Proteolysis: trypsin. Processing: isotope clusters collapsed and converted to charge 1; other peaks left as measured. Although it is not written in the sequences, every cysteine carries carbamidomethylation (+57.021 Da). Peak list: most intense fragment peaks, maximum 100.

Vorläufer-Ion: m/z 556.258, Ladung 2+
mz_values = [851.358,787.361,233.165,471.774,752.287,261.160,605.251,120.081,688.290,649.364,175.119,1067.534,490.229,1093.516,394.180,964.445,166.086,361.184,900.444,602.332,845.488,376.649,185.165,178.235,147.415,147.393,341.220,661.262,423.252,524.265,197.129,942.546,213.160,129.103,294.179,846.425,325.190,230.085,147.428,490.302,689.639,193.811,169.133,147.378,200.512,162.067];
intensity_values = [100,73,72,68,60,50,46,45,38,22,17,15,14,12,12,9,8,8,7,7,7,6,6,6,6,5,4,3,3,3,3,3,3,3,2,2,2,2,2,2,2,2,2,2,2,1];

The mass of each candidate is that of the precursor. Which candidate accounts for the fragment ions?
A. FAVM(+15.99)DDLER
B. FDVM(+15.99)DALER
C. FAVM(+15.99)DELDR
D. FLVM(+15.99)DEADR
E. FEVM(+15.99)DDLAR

Option: D; peptide: FLVM(+15.99)DEADR. Matched b and y ions by option: 2 for A, 2 for B, 2 for C, 9 for D and 2 for E.

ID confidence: 0.99
Fragment matches: 120.081 -> imm. F, 175.119 -> y1, 185.165 -> int. LV-CO, 213.160 -> int. LV, 233.165 -> a2, 261.160 -> b2, 361.184 -> y3, 376.649 -> y6++, 490.229 -> y4, 605.251 -> y5, 688.290 -> y6-CH4SO, 752.287 -> y6, 787.361 -> y7-CH4SO, 851.358 -> y7, 900.444 -> y8-CH4SO, 964.445 -> y8